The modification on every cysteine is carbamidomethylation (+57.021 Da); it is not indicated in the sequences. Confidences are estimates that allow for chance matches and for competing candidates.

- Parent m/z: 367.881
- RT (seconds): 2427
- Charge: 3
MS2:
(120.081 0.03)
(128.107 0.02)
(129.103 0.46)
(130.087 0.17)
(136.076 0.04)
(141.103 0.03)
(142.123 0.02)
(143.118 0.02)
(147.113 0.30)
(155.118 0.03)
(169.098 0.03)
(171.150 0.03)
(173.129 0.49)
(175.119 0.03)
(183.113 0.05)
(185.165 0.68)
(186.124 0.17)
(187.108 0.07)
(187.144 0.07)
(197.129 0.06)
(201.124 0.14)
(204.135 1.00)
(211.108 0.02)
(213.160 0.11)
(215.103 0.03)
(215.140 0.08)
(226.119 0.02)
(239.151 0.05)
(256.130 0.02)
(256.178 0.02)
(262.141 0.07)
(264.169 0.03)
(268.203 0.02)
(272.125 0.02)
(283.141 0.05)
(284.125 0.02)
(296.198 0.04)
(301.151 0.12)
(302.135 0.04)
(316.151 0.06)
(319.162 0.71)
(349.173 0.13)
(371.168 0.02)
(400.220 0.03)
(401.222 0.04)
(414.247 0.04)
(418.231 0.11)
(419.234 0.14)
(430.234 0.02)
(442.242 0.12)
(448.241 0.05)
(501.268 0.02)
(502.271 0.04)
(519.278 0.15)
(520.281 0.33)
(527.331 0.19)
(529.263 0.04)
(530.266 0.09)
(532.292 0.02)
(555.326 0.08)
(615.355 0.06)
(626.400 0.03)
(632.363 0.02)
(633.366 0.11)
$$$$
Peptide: VREGIVVSDK - high
Mods: none | Formula: C47H84N14O16 | Calculated monoisotopic mass: 1100.6190 Da | Share of listed intensity explained: 23% | Backbone bonds with an ion: 7 of 9 | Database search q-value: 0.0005 | Source protein: Small ribosomal subunit protein uS17 (rpsQ, Q8RIG4) | Location: 7-16 | Organism: Fusobacterium nucleatum | Precursor neutral mass: 1100.621 Da | Residues whose order the peaks leave open: V1-R2, E3-G4
Peak labels:
120.08	b2-NH3++
129.10	y1-H2O+
130.09	y1-NH3+
147.11	y1+
239.15	b2-NH3+
256.18	b2+
262.14	y2+
349.17	y3+
414.25	a4+
430.23	y4-H2O+
442.24	b4+
448.24	y4+
527.33	a5+
555.33	b5+

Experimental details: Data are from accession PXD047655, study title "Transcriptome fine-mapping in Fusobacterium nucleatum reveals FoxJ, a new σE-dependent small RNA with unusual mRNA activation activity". This one is from Fusobacterium nucleatum subsp. nucleatum ATCC 23726. Recorded for this sample: strain: ATCC 23726; material: cells; genome: NZ_CP028109.1. Digestion: trypsin. The mass spectrometer used was Orbitrap Fusion, with HCD as the fragmentation method.